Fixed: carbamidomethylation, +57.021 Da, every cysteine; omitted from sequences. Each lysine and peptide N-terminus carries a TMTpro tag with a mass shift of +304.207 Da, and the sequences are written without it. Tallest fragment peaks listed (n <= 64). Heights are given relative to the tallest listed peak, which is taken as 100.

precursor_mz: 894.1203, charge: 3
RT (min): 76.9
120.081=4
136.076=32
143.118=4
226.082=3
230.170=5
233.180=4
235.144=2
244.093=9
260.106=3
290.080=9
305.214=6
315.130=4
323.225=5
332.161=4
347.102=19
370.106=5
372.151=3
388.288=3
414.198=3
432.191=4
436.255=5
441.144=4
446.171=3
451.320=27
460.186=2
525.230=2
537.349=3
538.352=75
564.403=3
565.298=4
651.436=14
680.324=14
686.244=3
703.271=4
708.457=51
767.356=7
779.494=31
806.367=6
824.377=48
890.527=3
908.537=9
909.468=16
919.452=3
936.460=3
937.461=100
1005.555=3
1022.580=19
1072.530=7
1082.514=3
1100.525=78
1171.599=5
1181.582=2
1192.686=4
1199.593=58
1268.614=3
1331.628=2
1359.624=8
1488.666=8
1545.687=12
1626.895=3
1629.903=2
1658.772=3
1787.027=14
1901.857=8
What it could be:
1. MEDSGIYVCEGINEAGISK 0.99
Modifications: only the fixed ones
Elemental formula: C102[13C]14H188N24[15N]4O39S2
Precursor error: +0.4 ppm
Share of listed intensity explained: 90%
Bonds covered: 18 of 18
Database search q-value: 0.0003
Protein: Vascular cell adhesion protein 1 (Vcam1, P29534)
Protein positions: 571-589
Organism: Rattus norvegicus
Precursor neutral mass: 2679.339 Da
Residues the ladder does not order: none
Peak assignments:
120.081=4 <?>
136.076=32 <imm Y>
143.118=4 <?>
226.082=3 <int NE-H2O>
230.170=5 <?>
233.180=4 <?>
235.144=2 <?>
244.093=9 <int NE>
260.106=3 <int VC>
290.080=9 <int CE>
305.214=6 <tag ion>
315.130=4 <int NEA>
323.225=5 <?>
332.161=4 <?>
347.102=19 <int CEG>
370.106=5 <?>
372.151=3 <int NEAG>
388.288=3 <?>
414.198=3 <int EGIN>
432.191=4 <?>
436.255=5 <b1>
441.144=4 <?>
446.171=3 <int VCEG>
451.320=27 <y1>
460.186=2 <int CEGI>
525.230=2 <?>
537.349=3 <?>
538.352=75 <y2>
564.403=3 <?>
565.298=4 <b2>
651.436=14 <y3>
680.324=14 <b3>
686.244=3 <?>
703.271=4 <?>
708.457=51 <y4>
767.356=7 <b4>
779.494=31 <y5>
806.367=6 <b5-H2O>
824.377=48 <b5>
890.527=3 <y6-H2O>
908.537=9 <y6>
909.468=16 <a6>
919.452=3 <b6-H2O>
936.460=3 <?>
937.461=100 <b6>
1005.555=3 <y7-NH3>
1022.580=19 <y7>
1072.530=7 <a7>
1082.514=3 <b7-H2O>
1100.525=78 <b7>
1171.599=5 <a8>
1181.582=2 <b8-H2O>
1192.686=4 <y9>
1199.593=58 <b8>
1268.614=3 <?>
1331.628=2 <a9>
1359.624=8 <b9>
1488.666=8 <b10>
1545.687=12 <b11>
1626.895=3 <?>
1629.903=2 <?>
1658.772=3 <b12>
1787.027=14 <?>
1901.857=8 <b14>

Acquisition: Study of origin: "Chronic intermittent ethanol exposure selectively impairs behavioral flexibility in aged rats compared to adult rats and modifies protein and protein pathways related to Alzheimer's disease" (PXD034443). The sample analysed here came from Rattus norvegicus. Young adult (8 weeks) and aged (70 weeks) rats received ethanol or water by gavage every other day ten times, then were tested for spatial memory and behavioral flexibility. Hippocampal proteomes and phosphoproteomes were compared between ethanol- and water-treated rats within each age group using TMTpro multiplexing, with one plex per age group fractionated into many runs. Recorded for this sample: material: hippocampus; time: aged (70 weeks old at start); tmt mix: ethanol gavage and water gavage rats; fraction: 18. The peptides result from digestion with trypsin. The peptides were measured on Q Exactive HF.